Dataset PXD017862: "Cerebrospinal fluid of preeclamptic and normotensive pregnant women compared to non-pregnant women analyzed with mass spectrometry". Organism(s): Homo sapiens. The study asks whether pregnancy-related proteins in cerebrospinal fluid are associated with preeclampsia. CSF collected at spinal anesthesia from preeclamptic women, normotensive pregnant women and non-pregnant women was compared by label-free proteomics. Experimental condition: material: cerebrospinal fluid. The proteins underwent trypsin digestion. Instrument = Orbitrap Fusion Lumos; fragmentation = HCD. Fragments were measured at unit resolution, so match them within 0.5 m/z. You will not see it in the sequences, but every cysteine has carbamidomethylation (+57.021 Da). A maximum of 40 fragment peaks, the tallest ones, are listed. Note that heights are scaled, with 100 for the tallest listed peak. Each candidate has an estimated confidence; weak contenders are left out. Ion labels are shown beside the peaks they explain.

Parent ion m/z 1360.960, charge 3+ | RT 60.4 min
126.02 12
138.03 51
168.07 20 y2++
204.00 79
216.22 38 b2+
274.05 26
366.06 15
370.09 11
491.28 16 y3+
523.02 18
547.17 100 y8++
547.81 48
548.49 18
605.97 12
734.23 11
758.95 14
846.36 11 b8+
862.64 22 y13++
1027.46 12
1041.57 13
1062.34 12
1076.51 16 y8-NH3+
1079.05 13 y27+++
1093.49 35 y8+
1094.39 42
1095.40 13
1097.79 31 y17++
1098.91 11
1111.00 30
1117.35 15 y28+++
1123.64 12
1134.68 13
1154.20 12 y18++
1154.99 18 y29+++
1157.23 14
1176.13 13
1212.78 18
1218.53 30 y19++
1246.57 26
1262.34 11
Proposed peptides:
* SQETGDLDVGGLQETDKIIEVEEEQEDPYLNDRCR with an M+1 precursor - about even
* SQETGDLDVGGLQETDKIIEVEEEQ[+0.9840]EDPYLNDRCR - less likely
* SQETGDLDVGGLQETDKIIEVEEEQEDPYLN[+0.9840]DRCR - less likely
Protein match: Fibulin-1 (FBLN1, P23142); Protein positions: 147-181; Species: Homo sapiens